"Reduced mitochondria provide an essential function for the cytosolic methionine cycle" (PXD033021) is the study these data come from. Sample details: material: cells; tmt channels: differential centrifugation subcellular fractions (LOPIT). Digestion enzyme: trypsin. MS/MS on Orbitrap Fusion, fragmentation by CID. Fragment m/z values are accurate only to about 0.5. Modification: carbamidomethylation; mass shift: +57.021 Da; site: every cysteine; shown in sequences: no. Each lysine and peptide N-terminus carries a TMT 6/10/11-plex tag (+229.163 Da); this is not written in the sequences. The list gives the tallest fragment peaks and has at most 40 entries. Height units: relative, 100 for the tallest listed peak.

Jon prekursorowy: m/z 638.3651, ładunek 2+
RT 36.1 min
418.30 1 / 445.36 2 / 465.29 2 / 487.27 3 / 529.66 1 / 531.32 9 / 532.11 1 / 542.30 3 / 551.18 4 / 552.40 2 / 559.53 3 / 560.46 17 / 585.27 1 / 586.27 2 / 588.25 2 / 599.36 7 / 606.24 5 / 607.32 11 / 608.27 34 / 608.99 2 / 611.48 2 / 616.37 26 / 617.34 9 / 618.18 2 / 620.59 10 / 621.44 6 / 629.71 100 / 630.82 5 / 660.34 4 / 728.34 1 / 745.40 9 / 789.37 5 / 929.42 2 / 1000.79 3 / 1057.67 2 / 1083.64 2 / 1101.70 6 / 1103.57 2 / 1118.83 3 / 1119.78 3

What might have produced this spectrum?
TREELAATR
P(correct): 0.99

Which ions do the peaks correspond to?
487.27 is b2 | 531.32 is y5 | 599.36 is b3-NH3 | 616.37 is b3 | 617.34 is b3 isotope | 629.71 is precursor-H2O²⁺ | 660.34 is y6 | 728.34 is b4-NH3 | 745.40 is b4 | 789.37 is y7 | 1083.64 is b8-H2O | 1101.70 is b8

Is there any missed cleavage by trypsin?
missed=1; after R2.

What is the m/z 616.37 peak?
You are looking at b3 at m/z 616.37, which corresponds to the first 3 residues (TRE), charge 1+.